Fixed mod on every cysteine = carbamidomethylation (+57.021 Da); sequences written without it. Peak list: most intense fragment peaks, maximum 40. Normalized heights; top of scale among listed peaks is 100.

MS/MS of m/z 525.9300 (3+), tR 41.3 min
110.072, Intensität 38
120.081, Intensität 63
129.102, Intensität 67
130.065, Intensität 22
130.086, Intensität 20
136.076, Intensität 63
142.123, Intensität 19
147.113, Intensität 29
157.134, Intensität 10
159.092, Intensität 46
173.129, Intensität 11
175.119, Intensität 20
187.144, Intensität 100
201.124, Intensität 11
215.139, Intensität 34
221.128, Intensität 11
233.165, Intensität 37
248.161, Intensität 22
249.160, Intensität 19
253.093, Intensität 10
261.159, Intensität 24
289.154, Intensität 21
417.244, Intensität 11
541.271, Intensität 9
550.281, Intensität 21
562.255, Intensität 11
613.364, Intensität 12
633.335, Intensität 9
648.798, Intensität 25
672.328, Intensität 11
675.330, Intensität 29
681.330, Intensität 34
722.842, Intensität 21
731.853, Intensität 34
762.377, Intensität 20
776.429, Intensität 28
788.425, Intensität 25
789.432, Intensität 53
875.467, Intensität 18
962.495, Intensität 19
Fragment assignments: y1 147.113 | y2 248.161 | y5 633.335 | y6 762.377 | y7 875.467 | y8 962.495 | y9++ 550.281 | y11++ 681.330 | y12++ 731.853 | b2 215.139 | y1-H2O 129.102 | y1-NH3 130.086 | y9-H2O++ 541.271 | y11-H2O++ 672.328 | y12-H2O++ 722.842 | a2 187.144 | int. SL-CO 173.129 | int. SL 201.124 | int. DH 253.093 | imm. H 110.072 | imm. F 120.081 | imm. W 159.092
Top candidate: LTFDHSLEAQWTK
Probability correct: 0.99
Alternative assignments: none
Formula: C72H106N18O22
Calculated monoisotopic mass: 1574.7729 Da
Precursor mass error: -3.0 ppm
Cleavages seen: 9 of 12

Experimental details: Organism: Homo sapiens. For these spectra the fragmentation method was HCD.